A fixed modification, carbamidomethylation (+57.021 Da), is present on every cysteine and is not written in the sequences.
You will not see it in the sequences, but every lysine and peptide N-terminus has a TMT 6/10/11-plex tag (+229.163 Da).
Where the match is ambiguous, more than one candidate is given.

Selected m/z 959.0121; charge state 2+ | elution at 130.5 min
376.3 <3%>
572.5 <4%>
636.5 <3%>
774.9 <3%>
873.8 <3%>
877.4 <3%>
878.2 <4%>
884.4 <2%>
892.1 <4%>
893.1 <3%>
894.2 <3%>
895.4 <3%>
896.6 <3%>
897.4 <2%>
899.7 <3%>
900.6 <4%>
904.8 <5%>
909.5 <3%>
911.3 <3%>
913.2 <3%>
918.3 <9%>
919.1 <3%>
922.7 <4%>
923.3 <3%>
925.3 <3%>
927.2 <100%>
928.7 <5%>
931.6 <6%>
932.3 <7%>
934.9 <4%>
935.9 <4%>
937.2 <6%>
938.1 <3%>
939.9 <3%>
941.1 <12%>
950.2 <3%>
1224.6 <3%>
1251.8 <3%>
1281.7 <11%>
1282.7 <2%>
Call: none found

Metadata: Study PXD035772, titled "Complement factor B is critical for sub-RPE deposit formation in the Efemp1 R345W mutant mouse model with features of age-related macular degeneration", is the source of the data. Organism of origin: Mus musculus. The study tests whether alternative complement pathway factor B (Cfb) is needed for sub-RPE deposit formation in Efemp1 R345W knock-in mice, a model with features of age-related macular degeneration. Eye proteomes from aged mice of different genotypes were compared by TMT11 multiplexed quantitative proteomics. All runs are fractions of one pooled labelled sample. Protease for the digest: trypsin. Recorded with CID fragmentation (instrument: Orbitrap Fusion Lumos). Fragment tolerance: 0.5 m/z.